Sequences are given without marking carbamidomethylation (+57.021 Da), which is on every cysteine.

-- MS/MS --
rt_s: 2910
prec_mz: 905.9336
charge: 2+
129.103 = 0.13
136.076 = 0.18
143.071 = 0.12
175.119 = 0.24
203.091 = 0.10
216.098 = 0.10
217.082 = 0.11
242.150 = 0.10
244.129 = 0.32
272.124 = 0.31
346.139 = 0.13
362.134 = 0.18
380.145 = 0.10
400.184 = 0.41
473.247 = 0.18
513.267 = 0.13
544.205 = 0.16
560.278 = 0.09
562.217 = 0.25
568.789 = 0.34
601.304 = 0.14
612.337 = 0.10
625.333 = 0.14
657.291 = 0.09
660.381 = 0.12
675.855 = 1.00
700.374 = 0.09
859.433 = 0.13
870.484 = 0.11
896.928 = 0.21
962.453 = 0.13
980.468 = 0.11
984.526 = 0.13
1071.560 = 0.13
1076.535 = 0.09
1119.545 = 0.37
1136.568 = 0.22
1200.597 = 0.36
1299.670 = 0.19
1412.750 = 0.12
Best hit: (-17.03)-QAYDTLPYSESEIRR (confidence 90%)
Theoretical neutral mass: 1809.8533 Da | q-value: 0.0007 | Measured neutral mass: 1809.853 Da | Residues the ladder does not order: Q1-Y3, P7-E10, S11-R14
Identified fragments: 136.076 = imm. Y | 175.119 = y1 | 217.082 = int. DT | 346.139 = b3 | 362.134 = int. YDT-H2O | 380.145 = int. YDT | 544.205 = b5-H2O | 560.278 = y9-NH3^2 | 562.217 = b5 | 568.789 = y9^2 | 625.333 = y10^2 | 657.291 = b6-H2O | 660.381 = y5 | 675.855 = y11^2 | 859.433 = y7-NH3 | 896.928 = precursor-H2O^2 | 1119.545 = y9-NH3 | 1136.568 = y9

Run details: Peptides were produced with trypsin as the protease. Run on Q Exactive HF, fragmented with HCD.